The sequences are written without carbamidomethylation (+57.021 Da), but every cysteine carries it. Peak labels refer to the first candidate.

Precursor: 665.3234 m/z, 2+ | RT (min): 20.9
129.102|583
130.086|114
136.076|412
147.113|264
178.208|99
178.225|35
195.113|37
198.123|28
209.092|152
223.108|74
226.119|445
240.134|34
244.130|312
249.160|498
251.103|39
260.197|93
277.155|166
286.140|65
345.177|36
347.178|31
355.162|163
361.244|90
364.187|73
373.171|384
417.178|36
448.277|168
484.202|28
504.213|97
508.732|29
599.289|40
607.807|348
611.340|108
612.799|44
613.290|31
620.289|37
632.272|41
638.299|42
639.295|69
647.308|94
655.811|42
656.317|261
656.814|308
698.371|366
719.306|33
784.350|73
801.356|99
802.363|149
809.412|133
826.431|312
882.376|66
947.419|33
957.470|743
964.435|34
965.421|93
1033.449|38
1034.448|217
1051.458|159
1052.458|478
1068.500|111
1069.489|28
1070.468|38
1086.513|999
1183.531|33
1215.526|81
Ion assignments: y1-H2O 129.10, y1-NH3 130.09, Imm-Y 136.08, y1 147.11, int. SY-CO 223.11, b2-H2O 226.12, b2 244.13, int. SY 251.10, y2 260.20, a3 345.18, b3-H2O 355.16, y3 361.24, b3 373.17, y4 448.28, b4 504.21, y10-NH3(2+) 599.29, y10(2+) 607.81, y5 611.34, b5 632.27, precursor-H2O(2+) 656.32, precursor-NH3(2+) 656.81, y6 698.37, b6 719.31, y7-NH3 809.41, y7 826.43, y8 957.47, y9-H2O 1068.50, y9-NH3 1069.49, y9 1086.51, b10 1183.53
Peptide call: DKEMQSYSTLK
Estimated confidence: 99%
Mods: none | Monoisotopic mass: 1328.6282 Da | Precursor mass error: +3.0 ppm | Bonds covered: 10 of 10 | Measured neutral mass: 1328.632 Da

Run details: Experimental condition: run type: standard; material: synthetic tryptic peptide pool. The fragmentation method was HCD, and the measurements were made on Orbitrap Fusion ETD. Sample: chemically synthesised peptides.